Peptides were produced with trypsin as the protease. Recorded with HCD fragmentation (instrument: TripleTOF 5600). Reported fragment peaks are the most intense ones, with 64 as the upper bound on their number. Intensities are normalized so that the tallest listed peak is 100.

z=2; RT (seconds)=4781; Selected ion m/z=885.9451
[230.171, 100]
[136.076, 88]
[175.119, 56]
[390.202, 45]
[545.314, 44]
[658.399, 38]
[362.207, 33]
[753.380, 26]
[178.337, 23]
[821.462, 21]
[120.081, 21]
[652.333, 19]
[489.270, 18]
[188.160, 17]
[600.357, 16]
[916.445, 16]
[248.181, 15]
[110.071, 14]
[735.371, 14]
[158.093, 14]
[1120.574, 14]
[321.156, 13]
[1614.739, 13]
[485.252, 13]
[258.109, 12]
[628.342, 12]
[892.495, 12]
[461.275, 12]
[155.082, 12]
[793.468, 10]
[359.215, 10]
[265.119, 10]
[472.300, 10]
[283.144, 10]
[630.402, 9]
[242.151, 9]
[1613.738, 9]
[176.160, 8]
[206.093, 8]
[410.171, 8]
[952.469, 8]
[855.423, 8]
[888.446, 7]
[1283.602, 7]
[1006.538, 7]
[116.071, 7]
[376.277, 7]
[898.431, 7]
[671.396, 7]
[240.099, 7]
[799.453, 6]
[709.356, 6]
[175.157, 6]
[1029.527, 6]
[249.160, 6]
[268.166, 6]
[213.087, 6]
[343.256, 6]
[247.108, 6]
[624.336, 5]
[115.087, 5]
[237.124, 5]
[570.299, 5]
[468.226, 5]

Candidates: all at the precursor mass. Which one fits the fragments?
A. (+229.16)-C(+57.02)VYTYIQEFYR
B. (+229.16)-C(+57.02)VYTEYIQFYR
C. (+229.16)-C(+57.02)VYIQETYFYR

A
Ion matches (b and y): 8 for A, 6 for B and 5 for C.

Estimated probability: 99%
Fragment ions:
| m/z | ion |
|---|---|
| 120.081 | Imm-F |
| 136.076 | Imm-Y |
| 158.093 | y1-17 |
| 175.119 | y1 |
| 230.171 | cleaved tag |
| 237.124 | internal-YT-28 |
| 240.099 | internal-QE-18 |
| 242.151 | internal-IQ |
| 247.108 | internal-YT-18 |
| 258.109 | internal-QE |
| 265.119 | internal-YT |
| 321.156 | y2-17 |
| 362.207 | a1 |
| 390.202 | b1 |
| 461.275 | a2 |
| 468.226 | y3-17 |
| 485.252 | y3 |
| 489.270 | b2 |
| 624.336 | a3 |
| 652.333 | b3 |
| 735.371 | b4-18 |
| 753.380 | b4 |
| 888.446 | a5 |
| 898.431 | b5-18 |
| 916.445 | b5 |
| 1029.527 | b6 |